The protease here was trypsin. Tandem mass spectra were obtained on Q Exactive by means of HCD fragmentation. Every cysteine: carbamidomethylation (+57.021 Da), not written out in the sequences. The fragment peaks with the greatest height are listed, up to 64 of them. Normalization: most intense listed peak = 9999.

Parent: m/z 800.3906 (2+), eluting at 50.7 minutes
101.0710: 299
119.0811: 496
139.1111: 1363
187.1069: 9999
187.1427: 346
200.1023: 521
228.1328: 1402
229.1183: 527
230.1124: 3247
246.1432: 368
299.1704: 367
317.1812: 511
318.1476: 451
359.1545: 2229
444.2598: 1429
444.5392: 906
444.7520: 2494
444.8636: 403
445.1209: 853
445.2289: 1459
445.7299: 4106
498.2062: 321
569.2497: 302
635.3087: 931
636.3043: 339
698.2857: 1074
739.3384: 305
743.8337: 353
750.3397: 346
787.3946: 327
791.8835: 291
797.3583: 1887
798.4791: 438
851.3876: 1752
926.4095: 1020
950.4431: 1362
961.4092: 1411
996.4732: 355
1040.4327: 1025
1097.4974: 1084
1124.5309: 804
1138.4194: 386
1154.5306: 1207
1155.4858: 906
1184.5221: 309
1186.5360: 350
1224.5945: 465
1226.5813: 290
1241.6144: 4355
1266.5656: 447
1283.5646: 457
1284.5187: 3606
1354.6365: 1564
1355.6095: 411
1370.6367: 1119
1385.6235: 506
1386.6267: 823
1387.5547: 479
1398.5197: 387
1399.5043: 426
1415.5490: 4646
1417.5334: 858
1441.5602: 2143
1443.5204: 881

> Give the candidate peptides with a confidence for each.
- TQEPTQQHFSVAQV, very high

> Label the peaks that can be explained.
y2 246.14, y3 317.18, y7 787.39, y11 1241.61, b2 230.11, b3 359.15, b8 950.44, b9 1097.50, b10 1184.52, b12 1354.64, y2-H2O 228.13, y2-NH3 229.12, y3-H2O 299.17, y11-NH3 1224.59, b11-NH3 1266.57, precursor-NH3 2+ 791.88, immonium Q 101.07

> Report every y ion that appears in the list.
y2, y3, y7 and y11.

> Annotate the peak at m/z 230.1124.
You are looking at b2 at m/z 230.1124, which corresponds to the first 2 residues (TQ), charge 1+.

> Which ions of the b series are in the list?
b2, b3, b8, b9, b10 and b12.